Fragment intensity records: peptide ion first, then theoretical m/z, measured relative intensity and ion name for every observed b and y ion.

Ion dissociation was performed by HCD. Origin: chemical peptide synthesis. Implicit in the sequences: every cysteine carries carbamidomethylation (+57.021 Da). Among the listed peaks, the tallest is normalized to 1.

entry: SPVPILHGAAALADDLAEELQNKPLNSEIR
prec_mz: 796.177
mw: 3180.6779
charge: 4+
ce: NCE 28
msms:
- {Mz: 175.119, RelativeIntensity: 0.04, assignment: "y1"}
- {Mz: 185.092, RelativeIntensity: 0.24, assignment: "b2"}
- {Mz: 284.160, RelativeIntensity: 0.35, assignment: "b3"}
- {Mz: 288.203, RelativeIntensity: 0.05, assignment: "y2"}
- {Mz: 436.753, RelativeIntensity: 0.04, assignment: "b9++"}
- {Mz: 472.272, RelativeIntensity: 0.07, assignment: "b10++"}
- {Mz: 494.297, RelativeIntensity: 0.04, assignment: "b5"}
- {Mz: 507.790, RelativeIntensity: 0.17, assignment: "b11++"}
- {Mz: 564.332, RelativeIntensity: 0.13, assignment: "b12++"}
- {Mz: 599.831, RelativeIntensity: 0.06, assignment: "y10++"}
- {Mz: 599.851, RelativeIntensity: 0.06, assignment: "b13++"}
- {Mz: 618.321, RelativeIntensity: 0.03, assignment: "y5"}
- {Mz: 656.373, RelativeIntensity: 0.08, assignment: "y11++"}
- {Mz: 657.364, RelativeIntensity: 0.05, assignment: "b14++"}
- {Mz: 714.878, RelativeIntensity: 0.18, assignment: "b15++"}
- {Mz: 720.894, RelativeIntensity: 0.07, assignment: "y12++"}
- {Mz: 731.405, RelativeIntensity: 0.06, assignment: "y6"}
- {Mz: 771.420, RelativeIntensity: 0.07, assignment: "b16++"}
- {Mz: 785.415, RelativeIntensity: 0.23, assignment: "y13++"}
- {Mz: 785.417, RelativeIntensity: 0.23, assignment: "b23+++"}
- {Mz: 813.422, RelativeIntensity: 0.03, assignment: "y23+++"}
- {Mz: 820.934, RelativeIntensity: 0.31, assignment: "y14++"}
- {Mz: 828.457, RelativeIntensity: 0.17, assignment: "y7"}
- {Mz: 859.109, RelativeIntensity: 0.07, assignment: "y24+++"}
- {Mz: 871.460, RelativeIntensity: 0.03, assignment: "b18++"}
- {Mz: 877.476, RelativeIntensity: 0.13, assignment: "y15++"}
- {Mz: 893.476, RelativeIntensity: 0.06, assignment: "b26+++"}
- {Mz: 896.803, RelativeIntensity: 0.06, assignment: "y25+++"}
- {Mz: 934.498, RelativeIntensity: 0.05, assignment: "y26+++"}
- {Mz: 934.989, RelativeIntensity: 0.17, assignment: "y16++"}
- {Mz: 935.981, RelativeIntensity: 0.08, assignment: "b19++"}
- {Mz: 943.536, RelativeIntensity: 0.08, assignment: "b10"}
- {Mz: 966.849, RelativeIntensity: 1.00, assignment: "y27+++"}
- {Mz: 992.503, RelativeIntensity: 0.44, assignment: "y17++"}
- {Mz: 999.872, RelativeIntensity: 0.16, assignment: "y28+++"}
- {Mz: 1014.573, RelativeIntensity: 0.14, assignment: "b11"}
- {Mz: 1028.021, RelativeIntensity: 0.42, assignment: "y18++"}
- {Mz: 1084.563, RelativeIntensity: 0.09, assignment: "y19++"}
- {Mz: 1120.082, RelativeIntensity: 0.07, assignment: "y20++"}
- {Mz: 1127.657, RelativeIntensity: 0.04, assignment: "b12"}
- {Mz: 1155.600, RelativeIntensity: 0.08, assignment: "y21++"}
- {Mz: 1219.630, RelativeIntensity: 0.04, assignment: "y23++"}

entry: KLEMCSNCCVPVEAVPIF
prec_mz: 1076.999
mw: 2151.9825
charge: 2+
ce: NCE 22
msms:
- {Mz: 279.170, RelativeIntensity: 0.01, assignment: "y2"}
- {Mz: 371.229, RelativeIntensity: 0.01, assignment: "b3"}
- {Mz: 376.223, RelativeIntensity: 1.00, assignment: "y3"}
- {Mz: 475.292, RelativeIntensity: 0.05, assignment: "y4"}
- {Mz: 546.329, RelativeIntensity: 0.01, assignment: "y5"}
- {Mz: 675.371, RelativeIntensity: 0.02, assignment: "y6"}
- {Mz: 739.817, RelativeIntensity: 0.01, assignment: "b12++"}
- {Mz: 804.338, RelativeIntensity: 0.04, assignment: "b13++"}
- {Mz: 839.856, RelativeIntensity: 0.35, assignment: "b14++"}
- {Mz: 871.492, RelativeIntensity: 0.11, assignment: "y8"}
- {Mz: 889.391, RelativeIntensity: 0.43, assignment: "b15++"}
- {Mz: 937.917, RelativeIntensity: 0.04, assignment: "b16++"}
- {Mz: 994.459, RelativeIntensity: 0.07, assignment: "b17++"}
- {Mz: 1183.436, RelativeIntensity: 0.01, assignment: "b9"}
- {Mz: 1282.505, RelativeIntensity: 0.20, assignment: "b10"}
- {Mz: 1478.626, RelativeIntensity: 0.01, assignment: "b12"}
- {Mz: 1607.668, RelativeIntensity: 0.01, assignment: "b13"}
- {Mz: 1678.706, RelativeIntensity: 0.01, assignment: "b14"}
- {Mz: 1777.774, RelativeIntensity: 0.17, assignment: "b15"}

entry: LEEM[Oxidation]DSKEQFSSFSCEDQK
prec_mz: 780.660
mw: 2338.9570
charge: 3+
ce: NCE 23
msms:
- {Mz: 147.113, RelativeIntensity: 0.11, assignment: "y1"}
- {Mz: 243.134, RelativeIntensity: 0.60, assignment: "b2"}
- {Mz: 275.171, RelativeIntensity: 0.22, assignment: "y2"}
- {Mz: 372.177, RelativeIntensity: 0.12, assignment: "b3"}
- {Mz: 383.655, RelativeIntensity: 0.02, assignment: "y6++"}
- {Mz: 390.198, RelativeIntensity: 0.11, assignment: "y3"}
- {Mz: 457.190, RelativeIntensity: 0.14, assignment: "y7++"}
- {Mz: 489.708, RelativeIntensity: 0.06, assignment: "b8++"}
- {Mz: 500.706, RelativeIntensity: 0.12, assignment: "y8++"}
- {Mz: 519.212, RelativeIntensity: 0.12, assignment: "b4"}
- {Mz: 544.222, RelativeIntensity: 0.15, assignment: "y9++"}
- {Mz: 553.737, RelativeIntensity: 0.34, assignment: "b9++"}
- {Mz: 617.756, RelativeIntensity: 0.15, assignment: "y10++"}
- {Mz: 627.271, RelativeIntensity: 0.41, assignment: "b10++"}
- {Mz: 634.239, RelativeIntensity: 0.10, assignment: "b5"}
- {Mz: 670.787, RelativeIntensity: 0.46, assignment: "b11++"}
- {Mz: 679.272, RelativeIntensity: 0.31, assignment: "y5"}
- {Mz: 681.785, RelativeIntensity: 0.02, assignment: "y11++"}
- {Mz: 714.303, RelativeIntensity: 0.27, assignment: "b12++"}
- {Mz: 721.271, RelativeIntensity: 0.11, assignment: "b6"}
- {Mz: 766.304, RelativeIntensity: 0.86, assignment: "y6"}
- {Mz: 787.838, RelativeIntensity: 0.17, assignment: "b13++"}
- {Mz: 810.354, RelativeIntensity: 0.03, assignment: "y13++"}
- {Mz: 831.354, RelativeIntensity: 0.14, assignment: "b14++"}
- {Mz: 849.366, RelativeIntensity: 0.05, assignment: "b7"}
- {Mz: 853.870, RelativeIntensity: 0.15, assignment: "y14++"}
- {Mz: 911.369, RelativeIntensity: 0.24, assignment: "b15++"}
- {Mz: 911.383, RelativeIntensity: 0.24, assignment: "y15++"}
- {Mz: 913.372, RelativeIntensity: 0.59, assignment: "y7"}
- {Mz: 975.890, RelativeIntensity: 0.09, assignment: "b16++"}
- {Mz: 978.408, RelativeIntensity: 0.05, assignment: "b8"}
- {Mz: 984.901, RelativeIntensity: 0.25, assignment: "y16++"}
- {Mz: 1000.404, RelativeIntensity: 0.57, assignment: "y8"}
- {Mz: 1033.404, RelativeIntensity: 0.20, assignment: "b17++"}
- {Mz: 1049.422, RelativeIntensity: 1.00, assignment: "y17++"}
- {Mz: 1087.436, RelativeIntensity: 0.58, assignment: "y9"}
- {Mz: 1097.433, RelativeIntensity: 0.12, assignment: "b18++"}
- {Mz: 1106.467, RelativeIntensity: 0.14, assignment: "b9"}
- {Mz: 1113.944, RelativeIntensity: 0.12, assignment: "y18++"}
- {Mz: 1234.505, RelativeIntensity: 0.18, assignment: "y10"}
- {Mz: 1253.535, RelativeIntensity: 0.10, assignment: "b10"}
- {Mz: 1340.568, RelativeIntensity: 0.05, assignment: "b11"}

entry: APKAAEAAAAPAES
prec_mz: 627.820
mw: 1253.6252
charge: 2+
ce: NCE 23
msms:
- {Mz: 106.050, RelativeIntensity: 0.01, assignment: "y1"}
- {Mz: 169.097, RelativeIntensity: 0.07, assignment: "b2"}
- {Mz: 235.092, RelativeIntensity: 0.09, assignment: "y2"}
- {Mz: 297.192, RelativeIntensity: 0.02, assignment: "b3"}
- {Mz: 306.130, RelativeIntensity: 0.01, assignment: "y3"}
- {Mz: 320.177, RelativeIntensity: 0.01, assignment: "b7++"}
- {Mz: 355.695, RelativeIntensity: 0.01, assignment: "b8++"}
- {Mz: 368.229, RelativeIntensity: 0.01, assignment: "b4"}
- {Mz: 391.214, RelativeIntensity: 0.04, assignment: "b9++"}
- {Mz: 403.182, RelativeIntensity: 1.00, assignment: "y4"}
- {Mz: 426.732, RelativeIntensity: 0.07, assignment: "b10++"}
- {Mz: 439.266, RelativeIntensity: 0.03, assignment: "b5"}
- {Mz: 474.219, RelativeIntensity: 0.14, assignment: "y5"}
- {Mz: 475.259, RelativeIntensity: 0.07, assignment: "b11++"}
- {Mz: 510.777, RelativeIntensity: 0.08, assignment: "b12++"}
- {Mz: 543.775, RelativeIntensity: 0.01, assignment: "y12++"}
- {Mz: 545.257, RelativeIntensity: 0.03, assignment: "y6"}
- {Mz: 568.309, RelativeIntensity: 0.03, assignment: "b6"}
- {Mz: 575.299, RelativeIntensity: 0.22, assignment: "b13++"}
- {Mz: 592.301, RelativeIntensity: 0.01, assignment: "y13++"}
- {Mz: 616.294, RelativeIntensity: 0.01, assignment: "y7"}
- {Mz: 639.346, RelativeIntensity: 0.04, assignment: "b7"}
- {Mz: 687.331, RelativeIntensity: 0.01, assignment: "y8"}
- {Mz: 710.383, RelativeIntensity: 0.05, assignment: "b8"}
- {Mz: 781.420, RelativeIntensity: 0.09, assignment: "b9"}
- {Mz: 816.373, RelativeIntensity: 0.01, assignment: "y9"}
- {Mz: 852.457, RelativeIntensity: 0.38, assignment: "b10"}
- {Mz: 887.411, RelativeIntensity: 0.01, assignment: "y10"}
- {Mz: 949.510, RelativeIntensity: 0.01, assignment: "b11"}
- {Mz: 958.448, RelativeIntensity: 0.01, assignment: "y11"}
- {Mz: 1020.547, RelativeIntensity: 0.04, assignment: "b12"}
- {Mz: 1086.543, RelativeIntensity: 0.01, assignment: "y12"}
- {Mz: 1149.590, RelativeIntensity: 0.01, assignment: "b13"}

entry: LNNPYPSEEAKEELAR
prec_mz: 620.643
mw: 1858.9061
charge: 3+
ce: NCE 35
msms:
- {Mz: 175.119, RelativeIntensity: 0.35, assignment: "y1"}
- {Mz: 228.134, RelativeIntensity: 0.35, assignment: "b2"}
- {Mz: 342.177, RelativeIntensity: 0.09, assignment: "b3"}
- {Mz: 359.240, RelativeIntensity: 0.05, assignment: "y3"}
- {Mz: 408.732, RelativeIntensity: 0.03, assignment: "y7++"}
- {Mz: 473.254, RelativeIntensity: 0.03, assignment: "y8++"}
- {Mz: 488.283, RelativeIntensity: 0.06, assignment: "y4"}
- {Mz: 581.291, RelativeIntensity: 0.13, assignment: "y10++"}
- {Mz: 602.293, RelativeIntensity: 0.05, assignment: "b5"}
- {Mz: 617.325, RelativeIntensity: 0.22, assignment: "y5"}
- {Mz: 629.817, RelativeIntensity: 1.00, assignment: "y11++"}
- {Mz: 711.349, RelativeIntensity: 0.23, assignment: "y12++"}
- {Mz: 745.420, RelativeIntensity: 0.08, assignment: "y6"}
- {Mz: 759.875, RelativeIntensity: 0.16, assignment: "y13++"}
- {Mz: 816.457, RelativeIntensity: 0.10, assignment: "y7"}
- {Mz: 945.500, RelativeIntensity: 0.10, assignment: "y8"}
- {Mz: 1161.575, RelativeIntensity: 0.09, assignment: "y10"}
- {Mz: 1258.627, RelativeIntensity: 0.34, assignment: "y11"}

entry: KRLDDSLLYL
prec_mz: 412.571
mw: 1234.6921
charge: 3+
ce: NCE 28
msms:
- {Mz: 132.102, RelativeIntensity: 0.83, assignment: "y1"}
- {Mz: 295.165, RelativeIntensity: 0.21, assignment: "y2"}
- {Mz: 358.190, RelativeIntensity: 0.09, assignment: "b6++"}
- {Mz: 398.287, RelativeIntensity: 0.04, assignment: "b3"}
- {Mz: 414.732, RelativeIntensity: 0.15, assignment: "b7++"}
- {Mz: 513.314, RelativeIntensity: 0.09, assignment: "b4"}
- {Mz: 628.341, RelativeIntensity: 0.28, assignment: "b5"}
- {Mz: 715.373, RelativeIntensity: 0.34, assignment: "b6"}
- {Mz: 828.457, RelativeIntensity: 1.00, assignment: "b7"}
- {Mz: 941.541, RelativeIntensity: 0.30, assignment: "b8"}

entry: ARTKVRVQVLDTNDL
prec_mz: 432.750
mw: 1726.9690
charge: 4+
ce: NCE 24
msms:
- {Mz: 132.102, RelativeIntensity: 0.92, assignment: "y1"}
- {Mz: 186.124, RelativeIntensity: 0.03, assignment: "b5+++"}
- {Mz: 247.129, RelativeIntensity: 0.41, assignment: "y2"}
- {Mz: 346.889, RelativeIntensity: 0.11, assignment: "b9+++"}
- {Mz: 384.584, RelativeIntensity: 0.06, assignment: "b10+++"}
- {Mz: 422.926, RelativeIntensity: 0.77, assignment: "b11+++"}
- {Mz: 456.609, RelativeIntensity: 0.34, assignment: "b12+++"}
- {Mz: 470.296, RelativeIntensity: 0.16, assignment: "b8++"}
- {Mz: 494.623, RelativeIntensity: 0.10, assignment: "b13+++"}
- {Mz: 519.830, RelativeIntensity: 0.48, assignment: "b9++"}
- {Mz: 532.965, RelativeIntensity: 0.34, assignment: "b14+++"}
- {Mz: 556.357, RelativeIntensity: 0.21, assignment: "b5"}
- {Mz: 576.372, RelativeIntensity: 0.64, assignment: "b10++"}
- {Mz: 633.886, RelativeIntensity: 1.00, assignment: "b11++"}
- {Mz: 684.410, RelativeIntensity: 0.55, assignment: "b12++"}
- {Mz: 741.431, RelativeIntensity: 0.25, assignment: "b13++"}

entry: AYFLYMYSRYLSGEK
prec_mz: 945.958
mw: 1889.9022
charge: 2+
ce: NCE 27
msms:
- {Mz: 147.113, RelativeIntensity: 0.23, assignment: "y1"}
- {Mz: 235.108, RelativeIntensity: 0.34, assignment: "b2"}
- {Mz: 276.155, RelativeIntensity: 0.05, assignment: "y2"}
- {Mz: 333.177, RelativeIntensity: 0.35, assignment: "y3"}
- {Mz: 382.176, RelativeIntensity: 1.00, assignment: "b3"}
- {Mz: 420.209, RelativeIntensity: 0.69, assignment: "y4"}
- {Mz: 495.260, RelativeIntensity: 0.43, assignment: "b4"}
- {Mz: 533.293, RelativeIntensity: 0.14, assignment: "y5"}
- {Mz: 617.300, RelativeIntensity: 0.05, assignment: "y10++"}
- {Mz: 658.324, RelativeIntensity: 0.23, assignment: "b5"}
- {Mz: 696.356, RelativeIntensity: 0.14, assignment: "y6"}
- {Mz: 698.832, RelativeIntensity: 0.27, assignment: "y11++"}
- {Mz: 755.374, RelativeIntensity: 0.29, assignment: "y12++"}
- {Mz: 789.364, RelativeIntensity: 0.17, assignment: "b6"}
- {Mz: 828.908, RelativeIntensity: 0.75, assignment: "y13++"}
- {Mz: 852.457, RelativeIntensity: 0.12, assignment: "y7"}
- {Mz: 910.440, RelativeIntensity: 0.12, assignment: "y14++"}
- {Mz: 939.489, RelativeIntensity: 0.36, assignment: "y8"}
- {Mz: 1102.553, RelativeIntensity: 0.47, assignment: "y9"}
- {Mz: 1195.560, RelativeIntensity: 0.13, assignment: "b9"}
- {Mz: 1233.593, RelativeIntensity: 0.62, assignment: "y10"}
- {Mz: 1358.624, RelativeIntensity: 0.09, assignment: "b10"}
- {Mz: 1396.657, RelativeIntensity: 0.56, assignment: "y11"}
- {Mz: 1471.708, RelativeIntensity: 0.26, assignment: "b11"}
- {Mz: 1509.741, RelativeIntensity: 0.15, assignment: "y12"}
- {Mz: 1558.740, RelativeIntensity: 0.10, assignment: "b12"}
- {Mz: 1744.804, RelativeIntensity: 0.05, assignment: "b14"}

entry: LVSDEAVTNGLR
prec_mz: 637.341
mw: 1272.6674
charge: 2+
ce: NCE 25
msms:
- {Mz: 175.119, RelativeIntensity: 0.06, assignment: "y1"}
- {Mz: 213.160, RelativeIntensity: 0.40, assignment: "b2"}
- {Mz: 300.192, RelativeIntensity: 0.06, assignment: "b3"}
- {Mz: 345.224, RelativeIntensity: 0.04, assignment: "y3"}
- {Mz: 415.219, RelativeIntensity: 0.03, assignment: "b4"}
- {Mz: 430.235, RelativeIntensity: 0.01, assignment: "y8++"}
- {Mz: 459.267, RelativeIntensity: 0.07, assignment: "y4"}
- {Mz: 531.265, RelativeIntensity: 0.06, assignment: "y10++"}
- {Mz: 544.261, RelativeIntensity: 0.04, assignment: "b5"}
- {Mz: 560.315, RelativeIntensity: 0.31, assignment: "y5"}
- {Mz: 580.799, RelativeIntensity: 0.04, assignment: "y11++"}
- {Mz: 615.298, RelativeIntensity: 0.10, assignment: "b6"}
- {Mz: 659.383, RelativeIntensity: 0.25, assignment: "y6"}
- {Mz: 714.367, RelativeIntensity: 0.04, assignment: "b7"}
- {Mz: 730.421, RelativeIntensity: 0.25, assignment: "y7"}
- {Mz: 859.463, RelativeIntensity: 0.12, assignment: "y8"}
- {Mz: 974.490, RelativeIntensity: 0.16, assignment: "y9"}
- {Mz: 1061.522, RelativeIntensity: 1.00, assignment: "y10"}
- {Mz: 1099.563, RelativeIntensity: 0.01, assignment: "b11"}
- {Mz: 1160.591, RelativeIntensity: 0.03, assignment: "y11"}

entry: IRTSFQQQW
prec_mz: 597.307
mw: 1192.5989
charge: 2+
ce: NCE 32
msms:
- {Mz: 205.097, RelativeIntensity: 0.87, assignment: "y1"}
- {Mz: 270.192, RelativeIntensity: 0.22, assignment: "b2"}
- {Mz: 303.174, RelativeIntensity: 0.03, assignment: "b5++"}
- {Mz: 333.156, RelativeIntensity: 0.16, assignment: "y2"}
- {Mz: 367.203, RelativeIntensity: 0.15, assignment: "b6++"}
- {Mz: 371.240, RelativeIntensity: 0.07, assignment: "b3"}
- {Mz: 431.233, RelativeIntensity: 0.06, assignment: "b7++"}
- {Mz: 458.272, RelativeIntensity: 0.30, assignment: "b4"}
- {Mz: 495.262, RelativeIntensity: 0.04, assignment: "b8++"}
- {Mz: 605.341, RelativeIntensity: 0.79, assignment: "b5"}
- {Mz: 733.399, RelativeIntensity: 1.00, assignment: "b6"}
- {Mz: 861.458, RelativeIntensity: 0.44, assignment: "b7"}
- {Mz: 989.516, RelativeIntensity: 0.22, assignment: "b8"}